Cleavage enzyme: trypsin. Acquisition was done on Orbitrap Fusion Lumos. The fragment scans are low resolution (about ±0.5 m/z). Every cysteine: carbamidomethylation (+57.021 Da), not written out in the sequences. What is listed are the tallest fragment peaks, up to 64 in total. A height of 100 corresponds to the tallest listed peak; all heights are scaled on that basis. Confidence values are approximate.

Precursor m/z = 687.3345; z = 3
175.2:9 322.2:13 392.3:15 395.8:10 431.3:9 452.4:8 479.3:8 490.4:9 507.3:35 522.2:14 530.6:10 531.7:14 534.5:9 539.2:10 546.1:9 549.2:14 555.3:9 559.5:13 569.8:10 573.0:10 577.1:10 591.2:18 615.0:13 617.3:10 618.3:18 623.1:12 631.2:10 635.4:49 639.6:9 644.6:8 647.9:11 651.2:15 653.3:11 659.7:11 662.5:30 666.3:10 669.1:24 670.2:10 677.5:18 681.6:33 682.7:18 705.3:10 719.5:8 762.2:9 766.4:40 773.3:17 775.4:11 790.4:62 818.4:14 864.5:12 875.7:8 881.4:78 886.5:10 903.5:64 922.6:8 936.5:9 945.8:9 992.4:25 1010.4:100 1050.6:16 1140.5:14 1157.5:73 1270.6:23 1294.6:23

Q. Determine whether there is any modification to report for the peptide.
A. No modifications to list.

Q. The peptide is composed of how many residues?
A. Length: 17 residues.

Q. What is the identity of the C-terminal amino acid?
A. Arginine (R)

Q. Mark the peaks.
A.
175.2	y1
322.2	y2
395.8	b7^2
452.4	b8^2
507.3	y4
591.2	b5
617.3	y5-18
618.3	y5-17
635.4	y5
647.9	b11^2
662.5	b6
681.6	prec-18^3
766.4	y6
790.4	b7
881.4	y7
903.5	b8
992.4	y8-18
1010.4	y8
1050.6	b9
1157.5	y9
1270.6	y10
1294.6	b11

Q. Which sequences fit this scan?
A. IKADYAQLFEDMQNAFR (confidence 0.99)

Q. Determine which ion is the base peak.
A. It is y8 at m/z 1010.4: the last 8 residues (EDMQNAFR), charge 1+.

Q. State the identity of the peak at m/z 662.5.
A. The peak at m/z 662.5 is b6: the first 6 residues (IKADYA), charge 1+.